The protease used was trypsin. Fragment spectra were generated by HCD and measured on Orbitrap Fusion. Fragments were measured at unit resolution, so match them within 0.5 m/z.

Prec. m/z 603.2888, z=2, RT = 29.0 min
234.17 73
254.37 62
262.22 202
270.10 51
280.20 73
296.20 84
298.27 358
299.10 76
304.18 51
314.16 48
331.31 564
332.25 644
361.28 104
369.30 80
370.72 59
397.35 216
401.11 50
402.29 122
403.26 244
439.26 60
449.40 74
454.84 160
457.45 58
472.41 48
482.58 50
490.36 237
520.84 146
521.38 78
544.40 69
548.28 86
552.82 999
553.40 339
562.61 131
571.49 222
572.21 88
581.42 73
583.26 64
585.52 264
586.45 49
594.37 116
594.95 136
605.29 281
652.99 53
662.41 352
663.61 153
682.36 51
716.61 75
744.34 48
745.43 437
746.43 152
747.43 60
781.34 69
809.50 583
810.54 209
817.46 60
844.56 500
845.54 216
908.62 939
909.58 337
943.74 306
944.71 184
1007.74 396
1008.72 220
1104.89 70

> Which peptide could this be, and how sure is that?
TPVVM[Oxidation]GDEVDK - 99%

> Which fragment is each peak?
  262.22 y2
  361.28 y3
  490.36 y4
  605.29 y5
  662.41 y6
  809.50 y7
  908.62 y8
  454.84 y8^2+
  1007.74 y9
  552.82 y10^2+
  298.27 b3
  397.35 b4
  544.40 b5
  716.61 b7
  472.41 y4-H2O
  280.20 b3-H2O
  583.26 b6-H2O
  369.30 a4
  817.46 a8
  594.37 precursor-H2O^2+
  663.61 y6 13C
  810.54 y7 13C
  909.58 y8 13C
  1008.72 y9 13C

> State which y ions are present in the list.
y2, y3, y4, y5, y6, y7, y8, y9 and y10.

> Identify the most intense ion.
m/z 552.82 is assigned as y10^2+, that is, the last 10 residues (PVVMGDEVDK), charge 2+.

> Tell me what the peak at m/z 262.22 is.
The peak at m/z 262.22 comes from y2, that is, the last 2 residues (DK), charge 1+.